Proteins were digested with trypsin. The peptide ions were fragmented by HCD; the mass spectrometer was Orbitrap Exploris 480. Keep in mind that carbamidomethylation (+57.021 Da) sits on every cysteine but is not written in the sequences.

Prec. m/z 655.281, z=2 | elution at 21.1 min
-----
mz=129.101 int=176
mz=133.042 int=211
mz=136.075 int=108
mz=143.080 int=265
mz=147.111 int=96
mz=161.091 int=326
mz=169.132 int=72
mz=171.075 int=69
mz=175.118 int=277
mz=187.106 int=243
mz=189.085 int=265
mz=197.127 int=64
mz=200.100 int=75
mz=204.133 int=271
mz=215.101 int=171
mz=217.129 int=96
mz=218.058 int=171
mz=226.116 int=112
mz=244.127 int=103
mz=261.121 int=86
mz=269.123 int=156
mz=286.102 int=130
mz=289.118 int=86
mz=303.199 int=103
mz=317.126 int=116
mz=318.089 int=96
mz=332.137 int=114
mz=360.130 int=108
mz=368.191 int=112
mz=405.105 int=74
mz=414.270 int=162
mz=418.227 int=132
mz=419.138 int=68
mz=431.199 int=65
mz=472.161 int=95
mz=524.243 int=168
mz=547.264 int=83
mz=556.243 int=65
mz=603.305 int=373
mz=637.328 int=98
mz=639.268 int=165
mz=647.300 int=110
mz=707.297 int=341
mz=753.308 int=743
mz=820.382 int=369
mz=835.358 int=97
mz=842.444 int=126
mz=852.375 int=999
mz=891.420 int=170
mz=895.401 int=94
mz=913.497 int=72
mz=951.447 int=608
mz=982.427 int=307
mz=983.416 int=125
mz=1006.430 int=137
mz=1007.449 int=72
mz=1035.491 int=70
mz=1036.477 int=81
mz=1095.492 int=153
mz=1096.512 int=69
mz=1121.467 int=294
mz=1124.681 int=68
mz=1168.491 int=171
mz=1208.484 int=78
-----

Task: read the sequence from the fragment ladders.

The 2+ precursor at m/z 655.281 corresponds to a neutral mass of 1308.547 Da.

y ions: C-terminus first, starting mass water plus a proton (19.018):
y1 147.111: +128.093 = K
y2 204.133: +57.022 = G
y3 303.199: +99.066 = V
y4 418.227: +115.028 = D
y5 547.264: +129.037 = E
y6 707.297: +160.033 = C(+57.02)
y7 820.382: +113.085 = L/I
y8 891.420: +71.038 = A
y9 1006.430: +115.010 = D
y10 1121.467: +115.037 = D
y11 1208.484: +87.017 = S
Step from the last y ion to MH+: 101.07 = T

Here is the b series, read from the N-terminus and starting from a proton (1.007):
b2 189.085: +188.078 = maybe G + M, or S + T; order not shown
b4 419.138: +230.053 = maybe D + D

Match: TSDDALCEDVGK, calculated mass 1308.550 Da. Note that the steps do not separate L from I.

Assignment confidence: 99%
Fragment assignments: {"y(1)": 147.111, "y(2)": 204.133, "y(3)": 303.199, "y(4)": 418.227, "y(5)": 547.264, "y(6)": 707.297, "y(7)": 820.382, "y(8)": 891.420, "y(9)": 1006.430, "y(10)": 1121.467, "y(11)": 1208.484, "b(2)": 189.085, "b(4)": 419.138, "y(1)-H2O": 129.101, "y(2)-NH3": 187.106, "b(2)-H2O": 171.075, "b(3)-H2O": 286.102, "b(5)-H2O": 472.161, "a(2)": 161.091, "internal-SDD": 318.089, "internal-CED": 405.105, "immonium C(cam)": 133.042}